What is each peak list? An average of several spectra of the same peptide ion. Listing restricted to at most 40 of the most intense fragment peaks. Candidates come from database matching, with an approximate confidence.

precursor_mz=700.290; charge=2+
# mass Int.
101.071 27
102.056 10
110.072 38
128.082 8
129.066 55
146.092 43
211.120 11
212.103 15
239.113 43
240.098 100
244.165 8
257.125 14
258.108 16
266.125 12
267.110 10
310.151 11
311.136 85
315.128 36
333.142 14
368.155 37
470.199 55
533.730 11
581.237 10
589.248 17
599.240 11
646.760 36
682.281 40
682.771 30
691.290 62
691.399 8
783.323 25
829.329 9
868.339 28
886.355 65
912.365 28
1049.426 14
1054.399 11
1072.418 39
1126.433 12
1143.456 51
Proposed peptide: QQAGEGTEEHQDA
Probability correct: 99%
Theoretical neutral mass: 1398.5648 Da
Share of listed intensity explained: 85%
Backbone bonds with an ion: 7 of 12
Source protein: Protein-export protein SecB (secB, P0AG86)
Location: 143-155
Protein's organism: Escherichia coli
Stretches of unproven order: G4-E5, T7-E8, Q11-A13
Peak labels: b2-17 240.098; b3-17 311.136; y8 886.355; prec-18^2 691.290; int AG 129.066; y4 470.199; y11 1143.456; b2-18 239.113; y10 1072.418; imm. H 110.072; b4-17 368.155; y3-18 315.128; b12-18^2 646.760; b9-18 912.365; y8-18 868.339; a1 101.071; b8-18 783.323; b11-18^2 589.248; int AGE 258.108; b10-18 1049.426; b2 257.125; y3 333.142; y11-17 1126.433; int HQ 266.125; y10-18 1054.399; b3-18 310.151; y5 599.240; y5-18 581.237; int EH 267.110; imm. E 102.056; y7 829.329

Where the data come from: Source species: Escherichia coli. Which fragmentation method? HCD.